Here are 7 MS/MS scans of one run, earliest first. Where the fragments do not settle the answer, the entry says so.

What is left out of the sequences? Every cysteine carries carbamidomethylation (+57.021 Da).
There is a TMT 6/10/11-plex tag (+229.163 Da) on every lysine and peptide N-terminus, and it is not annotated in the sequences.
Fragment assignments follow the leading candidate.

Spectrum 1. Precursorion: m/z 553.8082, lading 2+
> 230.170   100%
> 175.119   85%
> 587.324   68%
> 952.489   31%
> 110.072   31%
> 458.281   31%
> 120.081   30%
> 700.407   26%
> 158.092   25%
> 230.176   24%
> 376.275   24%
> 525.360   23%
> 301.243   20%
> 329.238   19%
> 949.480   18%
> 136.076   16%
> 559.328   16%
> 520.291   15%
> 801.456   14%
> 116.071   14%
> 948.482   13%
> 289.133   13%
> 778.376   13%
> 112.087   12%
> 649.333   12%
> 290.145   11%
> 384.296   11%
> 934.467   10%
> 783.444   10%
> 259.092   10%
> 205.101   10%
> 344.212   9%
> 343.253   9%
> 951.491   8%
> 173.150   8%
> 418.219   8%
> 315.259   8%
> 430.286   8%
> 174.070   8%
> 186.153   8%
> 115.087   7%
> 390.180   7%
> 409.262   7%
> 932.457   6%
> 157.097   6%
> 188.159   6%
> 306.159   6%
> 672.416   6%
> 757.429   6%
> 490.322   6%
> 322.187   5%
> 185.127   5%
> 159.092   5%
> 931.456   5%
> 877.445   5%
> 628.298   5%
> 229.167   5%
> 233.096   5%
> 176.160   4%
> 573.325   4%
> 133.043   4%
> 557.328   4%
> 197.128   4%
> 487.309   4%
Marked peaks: 112.087 R-NH3 immonium; 158.092 y(1)-NH3; 175.119 y(1); 205.101 TM-CO internal; 230.170 cleaved tag; 233.096 TM internal; 259.092 EE internal; 289.133 y(2)-NH3; 301.243 a(1); 306.159 y(2); 329.238 b(1); 390.180 y(3)-NH3; 430.286 a(2); 458.281 b(2); 520.291 y(4); 559.328 a(3); 587.324 b(3); 649.333 y(5); 672.416 a(4); 700.407 b(4); 778.376 y(6); 783.444 b(5)-H2O; 801.456 b(5)
Shortlist:
1. VEEITMR - 99%
Share of listed intensity explained: 55% | Measured neutral mass: 1105.602 Da | Stretches of unproven order: none

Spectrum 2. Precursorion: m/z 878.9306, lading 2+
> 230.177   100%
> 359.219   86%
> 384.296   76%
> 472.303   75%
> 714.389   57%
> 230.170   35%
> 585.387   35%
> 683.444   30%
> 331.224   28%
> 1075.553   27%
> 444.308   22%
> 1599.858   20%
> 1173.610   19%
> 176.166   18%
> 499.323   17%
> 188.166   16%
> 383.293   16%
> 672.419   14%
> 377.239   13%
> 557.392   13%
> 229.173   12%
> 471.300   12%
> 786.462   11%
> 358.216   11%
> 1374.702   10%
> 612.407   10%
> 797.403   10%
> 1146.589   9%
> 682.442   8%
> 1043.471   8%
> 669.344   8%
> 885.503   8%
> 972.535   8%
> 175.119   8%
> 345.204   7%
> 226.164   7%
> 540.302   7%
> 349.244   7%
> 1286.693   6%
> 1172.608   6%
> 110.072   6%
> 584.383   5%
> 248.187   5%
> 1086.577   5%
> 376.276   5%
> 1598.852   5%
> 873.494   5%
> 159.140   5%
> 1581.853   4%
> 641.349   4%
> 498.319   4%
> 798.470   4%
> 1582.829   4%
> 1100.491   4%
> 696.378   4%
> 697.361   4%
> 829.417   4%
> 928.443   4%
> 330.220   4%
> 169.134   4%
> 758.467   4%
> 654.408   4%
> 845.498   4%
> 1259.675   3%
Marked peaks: 175.119 y(1); 230.170 cleaved tag; 349.244 a(1); 377.239 b(1); 540.302 b(2); 641.349 a(3); 669.344 b(3); 696.378 y(8)-H2O; 697.361 y(8)-NH3; 714.389 y(8); 797.403 b(4); 829.417 y(9); 928.443 b(5); 1043.471 b(6); 1100.491 b(7)
Shortlist:
1. FYEQMN[Deamidated]GPVAGASR - 90%
Share of listed intensity explained: 18% | Measured neutral mass: 1755.847 Da | Stretches of unproven order: P8-S13

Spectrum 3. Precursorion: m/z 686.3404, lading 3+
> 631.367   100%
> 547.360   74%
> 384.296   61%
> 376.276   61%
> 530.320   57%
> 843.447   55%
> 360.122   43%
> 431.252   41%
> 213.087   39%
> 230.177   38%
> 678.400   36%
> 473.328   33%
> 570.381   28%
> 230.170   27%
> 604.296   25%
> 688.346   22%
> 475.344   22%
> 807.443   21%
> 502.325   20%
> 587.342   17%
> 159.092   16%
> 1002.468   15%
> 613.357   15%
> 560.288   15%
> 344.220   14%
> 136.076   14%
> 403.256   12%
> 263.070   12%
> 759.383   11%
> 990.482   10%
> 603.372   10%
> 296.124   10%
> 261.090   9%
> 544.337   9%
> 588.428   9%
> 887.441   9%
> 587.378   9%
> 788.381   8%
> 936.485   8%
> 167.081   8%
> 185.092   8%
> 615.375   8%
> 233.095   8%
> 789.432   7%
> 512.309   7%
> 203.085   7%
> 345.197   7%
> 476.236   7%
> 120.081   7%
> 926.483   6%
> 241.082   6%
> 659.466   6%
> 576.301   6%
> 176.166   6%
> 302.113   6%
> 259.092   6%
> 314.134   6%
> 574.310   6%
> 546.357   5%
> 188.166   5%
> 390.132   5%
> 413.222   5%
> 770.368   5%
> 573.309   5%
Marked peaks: 230.170 cleaved tag; 345.197 b(1); 376.276 y(1); 475.344 y(2); 476.236 b(2); 576.301 a(3); 588.428 y(3); 604.296 b(3); 659.466 y(4); 770.368 b(5)-H2O; 788.381 b(5)
Shortlist:
1. DMQPSM[Oxidation]ESDMALVK as its M+1 isotope - 40%
2. DMQPSMESDM[Oxidation]ALVK as its M+1 isotope - 35%
3. other - 25%
Measured neutral mass: 2055.999 Da (M+1 peak)

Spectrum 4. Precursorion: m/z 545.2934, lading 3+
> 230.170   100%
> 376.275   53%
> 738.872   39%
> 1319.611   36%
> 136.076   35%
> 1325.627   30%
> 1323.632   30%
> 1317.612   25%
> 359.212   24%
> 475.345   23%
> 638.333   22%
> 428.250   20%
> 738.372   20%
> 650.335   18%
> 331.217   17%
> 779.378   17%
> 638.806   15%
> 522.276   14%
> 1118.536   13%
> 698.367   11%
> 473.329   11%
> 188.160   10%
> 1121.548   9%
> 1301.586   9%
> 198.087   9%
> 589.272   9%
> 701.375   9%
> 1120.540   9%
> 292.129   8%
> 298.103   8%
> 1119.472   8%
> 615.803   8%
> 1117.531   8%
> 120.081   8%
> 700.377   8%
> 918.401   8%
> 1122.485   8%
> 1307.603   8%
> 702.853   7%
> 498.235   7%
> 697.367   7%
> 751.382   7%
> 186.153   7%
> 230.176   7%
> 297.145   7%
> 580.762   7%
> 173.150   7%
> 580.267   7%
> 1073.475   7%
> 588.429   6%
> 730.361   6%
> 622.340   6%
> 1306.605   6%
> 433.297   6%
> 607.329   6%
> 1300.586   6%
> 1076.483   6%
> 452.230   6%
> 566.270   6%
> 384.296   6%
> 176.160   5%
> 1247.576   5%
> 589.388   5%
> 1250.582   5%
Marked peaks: no assignments
Shortlist: none found
Measured neutral mass: 1632.858 Da

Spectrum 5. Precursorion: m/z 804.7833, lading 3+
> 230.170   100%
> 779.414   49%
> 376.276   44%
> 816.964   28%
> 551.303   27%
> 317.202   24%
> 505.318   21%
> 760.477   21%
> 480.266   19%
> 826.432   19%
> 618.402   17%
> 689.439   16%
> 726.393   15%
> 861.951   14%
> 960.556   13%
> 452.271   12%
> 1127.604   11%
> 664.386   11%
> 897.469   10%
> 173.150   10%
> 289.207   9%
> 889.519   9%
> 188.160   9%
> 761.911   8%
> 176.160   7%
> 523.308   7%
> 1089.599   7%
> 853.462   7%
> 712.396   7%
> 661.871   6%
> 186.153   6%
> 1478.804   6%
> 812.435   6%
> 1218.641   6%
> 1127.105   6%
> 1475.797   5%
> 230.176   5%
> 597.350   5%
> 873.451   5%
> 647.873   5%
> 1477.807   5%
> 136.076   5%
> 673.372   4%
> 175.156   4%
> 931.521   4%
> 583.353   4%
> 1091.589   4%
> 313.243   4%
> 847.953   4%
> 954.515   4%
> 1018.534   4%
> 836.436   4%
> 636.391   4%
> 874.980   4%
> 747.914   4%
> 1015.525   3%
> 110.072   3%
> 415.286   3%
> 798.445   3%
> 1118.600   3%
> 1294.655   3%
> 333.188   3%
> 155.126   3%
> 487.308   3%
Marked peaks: 136.076 Y immonium; 230.170 cleaved tag; 289.207 a(1); 317.202 b(1); 376.276 y(1); 415.286 GK internal; 452.271 a(2); 480.266 b(2); 487.308 y(2)-H2O; 505.318 y(2); 523.308 a(3); 551.303 b(3); 597.350 b(7)++; 618.402 y(3); 636.391 a(4); 661.871 b(8)++; 664.386 b(4); 673.372 GKEE internal; 689.439 y(4); 726.393 b(9)++; 760.477 y(5); 761.911 b(10)++; 779.414 b(5); 798.445 precursor-H2O+++; 816.964 y(11)++; 826.432 b(11)++; 836.436 b(6); 861.951 b(12)++; 889.519 y(6); 897.469 b(13)++; 960.556 y(7); 1018.534 b(15)++; 1089.599 y(8); 1218.641 y(9)
Shortlist:
1. SYALDGKEEAEAALEK as its M+1 isotope - 99%
Share of listed intensity explained: 78% | Measured neutral mass: 2411.328 Da (M+1 peak) | Stretches of unproven order: none

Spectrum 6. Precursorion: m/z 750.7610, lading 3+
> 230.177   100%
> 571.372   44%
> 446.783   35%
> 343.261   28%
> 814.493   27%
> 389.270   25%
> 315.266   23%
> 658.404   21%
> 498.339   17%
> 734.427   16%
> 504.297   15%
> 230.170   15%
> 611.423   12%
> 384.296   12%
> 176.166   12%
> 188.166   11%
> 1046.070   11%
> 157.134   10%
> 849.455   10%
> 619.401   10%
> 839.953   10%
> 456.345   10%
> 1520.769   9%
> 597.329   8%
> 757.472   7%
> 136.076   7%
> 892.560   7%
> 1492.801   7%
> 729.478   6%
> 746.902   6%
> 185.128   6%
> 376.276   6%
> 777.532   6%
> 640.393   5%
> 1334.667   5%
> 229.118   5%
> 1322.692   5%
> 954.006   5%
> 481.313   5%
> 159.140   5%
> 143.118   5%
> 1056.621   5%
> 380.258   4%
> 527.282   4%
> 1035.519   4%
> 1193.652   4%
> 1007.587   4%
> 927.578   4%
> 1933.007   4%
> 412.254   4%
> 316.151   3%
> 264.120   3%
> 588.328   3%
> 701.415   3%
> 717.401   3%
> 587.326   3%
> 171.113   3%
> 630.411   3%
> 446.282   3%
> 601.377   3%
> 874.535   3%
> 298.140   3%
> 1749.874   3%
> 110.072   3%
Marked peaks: no assignments
Shortlist: no reliable match
Measured neutral mass: 2249.261 Da

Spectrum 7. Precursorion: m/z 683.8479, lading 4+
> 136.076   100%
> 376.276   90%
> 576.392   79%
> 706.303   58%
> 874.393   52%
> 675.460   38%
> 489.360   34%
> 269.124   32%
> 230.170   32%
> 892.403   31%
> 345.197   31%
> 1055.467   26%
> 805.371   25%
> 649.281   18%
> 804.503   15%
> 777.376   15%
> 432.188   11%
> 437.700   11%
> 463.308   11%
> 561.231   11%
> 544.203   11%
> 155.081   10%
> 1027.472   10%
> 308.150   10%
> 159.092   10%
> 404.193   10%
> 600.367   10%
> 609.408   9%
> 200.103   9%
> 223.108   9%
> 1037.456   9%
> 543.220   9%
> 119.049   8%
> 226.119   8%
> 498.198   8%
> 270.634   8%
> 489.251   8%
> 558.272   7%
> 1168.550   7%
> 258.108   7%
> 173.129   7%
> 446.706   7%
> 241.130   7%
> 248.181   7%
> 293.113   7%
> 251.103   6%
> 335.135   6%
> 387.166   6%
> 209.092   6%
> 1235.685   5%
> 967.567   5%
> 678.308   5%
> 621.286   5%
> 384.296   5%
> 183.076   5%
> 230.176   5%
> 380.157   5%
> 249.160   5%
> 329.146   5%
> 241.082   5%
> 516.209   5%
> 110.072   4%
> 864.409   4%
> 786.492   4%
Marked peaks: 136.076 Y immonium; 155.081 PG internal; 200.103 AQ internal; 223.108 SY-CO internal; 230.170 cleaved tag; 251.103 SY internal; 258.108 QE internal; 269.124 PGN internal; 293.113 YE internal; 329.146 AQE internal; 335.135 GNY internal; 345.197 b(1); 376.276 y(1); 432.188 PGNY internal; 489.251 b(3); 489.360 y(2); 561.231 PGNYE internal; 576.392 y(3); 621.286 a(4); 649.281 b(4); 675.460 y(4); 678.308 a(5); 706.303 b(5); 777.376 a(6); 786.492 y(5)-H2O; 804.503 y(5); 805.371 b(6); 864.409 a(7); 874.393 b(7)-H2O; 892.403 b(7); 967.567 y(6); 1027.472 a(8); 1037.456 b(8)-H2O; 1055.467 b(8); 1168.550 b(9); 1235.685 y(9)
Shortlist:
1. N[Deamidated]GSCGVSYIAQEPGNYEVSIK as its M+1 isotope - 90%
Share of listed intensity explained: 80% | Measured neutral mass: 2731.362 Da (M+1 peak) | Stretches of unproven order: G2-S3, A10-E12, P13-N15

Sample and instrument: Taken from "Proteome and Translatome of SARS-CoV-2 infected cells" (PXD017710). The sample was taken from Homo sapiens. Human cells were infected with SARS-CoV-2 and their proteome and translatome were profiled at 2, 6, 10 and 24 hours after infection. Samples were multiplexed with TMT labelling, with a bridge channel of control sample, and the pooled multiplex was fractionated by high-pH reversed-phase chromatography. The sample: run type: fraction series; material: cells; fraction: 3. Protease for the digest: trypsin. Note that the data were acquired on Q Exactive HF with HCD fragmentation.